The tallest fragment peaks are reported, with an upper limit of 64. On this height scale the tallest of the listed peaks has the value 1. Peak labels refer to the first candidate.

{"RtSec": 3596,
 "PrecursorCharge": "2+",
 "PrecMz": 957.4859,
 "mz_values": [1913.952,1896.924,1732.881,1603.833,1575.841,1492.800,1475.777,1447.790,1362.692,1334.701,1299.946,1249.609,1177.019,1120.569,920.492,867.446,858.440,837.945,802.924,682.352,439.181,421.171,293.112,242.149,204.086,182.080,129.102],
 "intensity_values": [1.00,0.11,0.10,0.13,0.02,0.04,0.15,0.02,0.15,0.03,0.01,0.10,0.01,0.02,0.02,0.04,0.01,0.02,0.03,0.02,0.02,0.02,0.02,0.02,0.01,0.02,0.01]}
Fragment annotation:
y1+ +Y	182.08
y3+ +QE	439.18
b8+	920.49
b10+ +AE	1120.57
b11+ +E	1249.61
b12+ +I	1362.69
b13+ +L	1475.78
b14+ +Q	1603.83
b15+ +E	1732.88
y2-H2O+	293.11
y3-H2O+	421.17
b15-NH3++	858.44
a12+	1334.70
a13+	1447.79
a14+	1575.84
precursor+	1913.95
Plausible peptides:
1. (pyro)-QEPRKGIQAEEILQEY, 0.90
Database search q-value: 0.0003; Measured neutral mass: 1912.957 Da; Residues the ladder does not order: Q1-Q8, A9-E10

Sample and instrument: The sample comes from Bos taurus. Digestion enzyme: none used.